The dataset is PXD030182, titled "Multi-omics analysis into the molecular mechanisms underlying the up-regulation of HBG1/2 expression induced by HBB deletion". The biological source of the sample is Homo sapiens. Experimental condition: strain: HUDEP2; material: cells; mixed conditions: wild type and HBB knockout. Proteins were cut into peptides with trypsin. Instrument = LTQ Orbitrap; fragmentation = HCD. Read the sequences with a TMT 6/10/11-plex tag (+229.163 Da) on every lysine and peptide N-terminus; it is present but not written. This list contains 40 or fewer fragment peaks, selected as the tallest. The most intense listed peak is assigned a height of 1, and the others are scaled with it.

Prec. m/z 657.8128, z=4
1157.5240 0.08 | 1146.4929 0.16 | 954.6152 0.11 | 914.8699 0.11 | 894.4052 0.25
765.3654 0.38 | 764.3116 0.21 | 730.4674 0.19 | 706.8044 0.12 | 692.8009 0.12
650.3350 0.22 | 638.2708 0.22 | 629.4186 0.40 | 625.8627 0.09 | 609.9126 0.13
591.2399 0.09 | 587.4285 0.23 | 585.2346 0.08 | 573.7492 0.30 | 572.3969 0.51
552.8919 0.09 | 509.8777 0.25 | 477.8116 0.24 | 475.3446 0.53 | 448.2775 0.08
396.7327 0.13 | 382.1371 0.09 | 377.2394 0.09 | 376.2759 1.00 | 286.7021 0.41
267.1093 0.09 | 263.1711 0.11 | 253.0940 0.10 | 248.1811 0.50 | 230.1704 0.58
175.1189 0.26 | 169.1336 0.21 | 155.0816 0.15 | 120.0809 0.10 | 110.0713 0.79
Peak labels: 110.0713: immonium H | 120.0809: immonium F | 155.0816: int(GP) | 230.1704: cleaved tag | 253.0940: int(HD) | 267.1093: int(EH) | 286.7021: y3²⁺ | 376.2759: y1 | 377.2394: b1 | 382.1371: int(DEH) | 448.2775: b2 | 475.3446: y2 | 509.8777: b11³⁺ | 552.8919: b12³⁺ | 572.3969: y3 | 573.7492: b8²⁺ | 609.9126: b14³⁺ | 629.4186: y4 | 638.2708: b9²⁺ | 650.3350: b4 | 706.8044: b10²⁺ | 730.4674: y5 | 764.3116: b11²⁺ | 765.3654: b5 | 894.4052: b6 | 1146.4929: b8
Candidate: FASDDEHDEHDENGATGPVK
How sure: 99%
Calculated monoisotopic mass: 2627.2141 Da | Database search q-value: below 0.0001 | Precursor neutral mass: 2627.222 Da | Order taken from the database: S3-D4, H7-D8, N13-G14